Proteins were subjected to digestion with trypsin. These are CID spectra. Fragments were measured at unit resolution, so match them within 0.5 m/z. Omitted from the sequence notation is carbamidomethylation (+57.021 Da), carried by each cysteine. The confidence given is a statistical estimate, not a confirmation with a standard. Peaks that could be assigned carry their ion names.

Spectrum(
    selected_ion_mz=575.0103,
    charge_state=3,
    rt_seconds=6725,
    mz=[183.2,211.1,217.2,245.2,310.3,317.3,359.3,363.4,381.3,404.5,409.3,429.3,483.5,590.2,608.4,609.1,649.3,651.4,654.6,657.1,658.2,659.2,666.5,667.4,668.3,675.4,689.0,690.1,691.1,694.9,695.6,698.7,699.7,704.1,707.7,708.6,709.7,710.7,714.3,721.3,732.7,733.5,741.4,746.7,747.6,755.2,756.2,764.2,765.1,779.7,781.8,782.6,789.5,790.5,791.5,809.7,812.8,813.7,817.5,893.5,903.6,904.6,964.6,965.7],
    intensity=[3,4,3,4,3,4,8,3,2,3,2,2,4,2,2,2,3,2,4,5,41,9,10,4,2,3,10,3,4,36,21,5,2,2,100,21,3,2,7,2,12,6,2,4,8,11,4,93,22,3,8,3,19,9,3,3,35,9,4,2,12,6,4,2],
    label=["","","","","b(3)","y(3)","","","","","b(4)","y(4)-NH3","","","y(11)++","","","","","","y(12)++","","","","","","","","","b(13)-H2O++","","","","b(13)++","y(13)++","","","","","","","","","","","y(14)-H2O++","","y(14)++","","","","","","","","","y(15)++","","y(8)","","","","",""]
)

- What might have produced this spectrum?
  VPLVVRLEGTNVELGK
Confidence: very strong

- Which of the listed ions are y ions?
  y3, y8, y11, y12, y13, y14 and y15.

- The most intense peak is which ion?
  You are looking at y(13)++ at m/z 707.7, which corresponds to the last 13 residues (VVRLEGTNVELGK), charge 2+.